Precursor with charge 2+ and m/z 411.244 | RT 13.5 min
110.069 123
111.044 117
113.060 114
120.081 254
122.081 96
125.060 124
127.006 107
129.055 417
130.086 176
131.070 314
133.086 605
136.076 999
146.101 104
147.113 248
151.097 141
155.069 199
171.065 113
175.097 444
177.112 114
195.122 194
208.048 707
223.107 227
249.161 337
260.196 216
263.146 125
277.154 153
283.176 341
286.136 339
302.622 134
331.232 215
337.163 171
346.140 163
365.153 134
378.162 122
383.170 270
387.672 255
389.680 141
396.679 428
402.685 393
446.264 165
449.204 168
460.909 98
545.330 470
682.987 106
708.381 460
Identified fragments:
147.113  y1 +K
260.196  y2 +L
545.330  y5 +DGL
708.381  y6 +Y
277.154  b2 +LY
449.204  b4 +DG
130.086  y1-NH3
249.161  a2
136.076  imm(Y)
Shortlist:
1) LYDGLLK, probability 0.95
Modified residues: none; Elemental formula: C39H64N8O11; Monoisotopic mass: 820.4695 Da; Intensity explained: 28%; Backbone bonds with an ion: 5 of 6; Protein match: BMA-DDB-1, isoform e (Bma-ddb-1, A0A1P6C4B3); Taxon: Brugia malayi

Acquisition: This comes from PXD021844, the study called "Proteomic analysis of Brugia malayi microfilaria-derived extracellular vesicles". The specimen is from Brugia malayi. EVs isolated with ExoQuick-TC ULTRA from 24 h microfilaria culture medium; lysed in SDS with TCEP/CAA, SP3 trypsin digestion; Easy-nLC 1200 UHPLC coupled to Q Exactive, data-dependent MS/MS; PEAKS search. The protein sample was treated with trypsin for digestion. What were the spectra measured on? Q Exactive.